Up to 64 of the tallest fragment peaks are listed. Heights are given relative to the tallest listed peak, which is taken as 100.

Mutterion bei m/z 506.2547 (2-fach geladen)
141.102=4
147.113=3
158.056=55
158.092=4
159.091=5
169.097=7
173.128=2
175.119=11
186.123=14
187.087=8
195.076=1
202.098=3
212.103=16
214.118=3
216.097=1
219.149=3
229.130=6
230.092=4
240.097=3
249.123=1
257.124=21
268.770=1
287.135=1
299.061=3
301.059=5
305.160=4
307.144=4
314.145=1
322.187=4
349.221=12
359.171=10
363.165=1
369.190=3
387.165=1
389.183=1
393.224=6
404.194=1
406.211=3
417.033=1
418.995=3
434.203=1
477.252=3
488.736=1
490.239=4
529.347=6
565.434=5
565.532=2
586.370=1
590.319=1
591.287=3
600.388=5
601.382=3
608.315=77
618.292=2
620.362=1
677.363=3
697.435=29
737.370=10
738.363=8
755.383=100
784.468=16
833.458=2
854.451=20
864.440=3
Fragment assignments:
175.119  y1 +R
322.187  y2 +F
393.224  y3 +A
608.315  y5 +TN
755.383  y6 +F
854.451  y7 +V
158.056  b1 +[Carbamyl]-N
257.124  b2 +V
404.194  b3 +F
158.092  y1-NH3
305.160  y2-NH3
490.239  y4-NH3
591.287  y5-NH3
737.370  y6-H2O
738.363  y6-NH3
369.190  y6-H2O 2+
240.097  b2-NH3
387.165  b3-NH3
229.130  a2
216.097  internal TN
249.123  internal FT
287.135  internal TNA
363.165  internal FTN
434.203  internal FTNA
Candidate sequences:
1. [Carbamyl]-NVFTNAFR | almost certain, 99%
Monoisotopic mass: 1010.4934 Da
Precursor mass error: +1.5 ppm
Explained intensity: 63%
Bonds covered: 6 of 7
Protein match: Myeloperoxidase (MPO, P05164)
Protein positions: 492-499
Species: Homo sapiens
Precursor neutral mass: 1010.495 Da

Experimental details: The sample was sourced from Homo sapiens. Recorded for this sample: strain: NB4; material: cells; medium: RPMI-1640; method: label-free nanoLC-MS/MS, Q Exactive, Top10 HCD. For these spectra the fragmentation method was HCD.